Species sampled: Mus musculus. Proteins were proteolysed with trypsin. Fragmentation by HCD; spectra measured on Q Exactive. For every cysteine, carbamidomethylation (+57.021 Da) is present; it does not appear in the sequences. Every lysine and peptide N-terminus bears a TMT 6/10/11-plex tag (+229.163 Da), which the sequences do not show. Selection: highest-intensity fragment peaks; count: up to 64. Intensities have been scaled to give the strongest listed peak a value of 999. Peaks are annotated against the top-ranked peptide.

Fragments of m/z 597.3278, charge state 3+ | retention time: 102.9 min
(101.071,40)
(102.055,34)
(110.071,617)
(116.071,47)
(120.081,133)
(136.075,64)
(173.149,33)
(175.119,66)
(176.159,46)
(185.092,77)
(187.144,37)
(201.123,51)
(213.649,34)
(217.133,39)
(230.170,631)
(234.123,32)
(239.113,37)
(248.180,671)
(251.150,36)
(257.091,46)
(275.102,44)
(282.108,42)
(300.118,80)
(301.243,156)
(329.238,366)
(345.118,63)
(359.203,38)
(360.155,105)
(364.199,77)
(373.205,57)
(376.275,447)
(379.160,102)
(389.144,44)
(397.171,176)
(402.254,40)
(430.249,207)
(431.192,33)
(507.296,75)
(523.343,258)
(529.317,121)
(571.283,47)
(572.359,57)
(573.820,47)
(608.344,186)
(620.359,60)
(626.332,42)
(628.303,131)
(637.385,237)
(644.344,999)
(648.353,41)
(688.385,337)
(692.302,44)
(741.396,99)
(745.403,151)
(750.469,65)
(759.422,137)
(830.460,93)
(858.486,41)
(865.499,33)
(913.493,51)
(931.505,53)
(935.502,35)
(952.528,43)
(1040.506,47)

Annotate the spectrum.
y1 +K = 376.275; y2 +F = 523.343; y3 +N = 637.385; y4 +L = 750.469; y5 +D = 865.499; y6 +S = 952.528; y8 2+ +PP = 573.820; b2 +AE = 430.249; b3 +V = 529.317; b4 +D = 644.344; b5 +P = 741.396; b8 +PSD = 1040.506; y3-NH3 = 620.359; y6-NH3 = 935.502; b4-H2O = 626.332; a2 = 402.254; PSD-H2O internal = 282.108; PSD internal = 300.118; DPPS internal = 397.171; imm. E = 102.055; imm. F = 120.081; whole tag = 230.170

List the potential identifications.
  AEVDPPSDLNFK - confident, 99%

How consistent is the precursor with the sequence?
With a calculated m/z of 597.3294, the error comes to -2.7 ppm.

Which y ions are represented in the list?
y1, y2, y3, y4, y5, y6 and y8.

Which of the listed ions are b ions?
b2, b3, b4, b5 and b8.

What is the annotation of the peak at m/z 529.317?
For m/z 529.317, the assignment is b3: the first 3 residues (AEV), charge 1+.